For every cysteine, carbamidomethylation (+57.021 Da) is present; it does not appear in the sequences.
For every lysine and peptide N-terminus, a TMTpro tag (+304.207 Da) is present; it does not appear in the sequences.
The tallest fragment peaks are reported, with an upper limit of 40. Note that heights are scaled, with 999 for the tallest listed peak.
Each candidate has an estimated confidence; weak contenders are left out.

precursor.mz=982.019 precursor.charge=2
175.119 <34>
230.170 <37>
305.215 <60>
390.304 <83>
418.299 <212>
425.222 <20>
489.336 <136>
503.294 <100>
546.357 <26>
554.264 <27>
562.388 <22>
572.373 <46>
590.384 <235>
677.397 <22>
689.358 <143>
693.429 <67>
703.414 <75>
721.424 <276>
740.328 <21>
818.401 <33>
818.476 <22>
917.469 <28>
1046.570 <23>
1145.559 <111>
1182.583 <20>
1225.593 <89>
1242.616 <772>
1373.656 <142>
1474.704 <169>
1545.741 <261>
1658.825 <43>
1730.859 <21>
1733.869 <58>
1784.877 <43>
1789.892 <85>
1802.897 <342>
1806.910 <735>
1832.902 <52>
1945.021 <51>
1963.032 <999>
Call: LATMPPMVEGEGLASR
Posterior probability: 99%
Modified residues: only the fixed ones
Elemental formula: C78[13C]7H144N20[15N]2O26S2
Explained intensity: 73%
Bond coverage: 10 of 15
Measured neutral mass: 1962.023 Da
Fragment matches:
| m/z | ion |
|---|---|
| 175.12 | y(1) |
| 503.29 | y(5) |
| 689.36 | y(7) |
| 818.40 | y(8) |
| 917.47 | y(9) |
| 1145.56 | y(11) |
| 1242.62 | y(12) |
| 1373.66 | y(13) |
| 1474.70 | y(14) |
| 1545.74 | y(15) |
| 418.30 | b(1) |
| 489.34 | b(2) |
| 590.38 | b(3) |
| 721.42 | b(4) |
| 818.48 | b(5) |
| 1046.57 | b(7) |
| 1225.59 | y(12)-NH3 |
| 572.37 | b(3)-H2O |
| 703.41 | b(4)-H2O |
| 390.30 | a(1) |
| 562.39 | a(3) |
| 693.43 | a(4) |
| 1963.03 | parent |
| 425.22 | internal-PPMV |
| 554.26 | internal-PPMVE |
| 305.22 | tag ion |

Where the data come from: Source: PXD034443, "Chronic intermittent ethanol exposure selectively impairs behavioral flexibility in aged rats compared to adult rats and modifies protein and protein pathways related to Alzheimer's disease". The sample was taken from Rattus norvegicus. Experimental condition: material: hippocampus; time: young adult (8 weeks old at start); tmt mix: ethanol gavage and water gavage rats; fraction: 3. The protein sample was treated with trypsin for digestion. Which instrument? Q Exactive HF.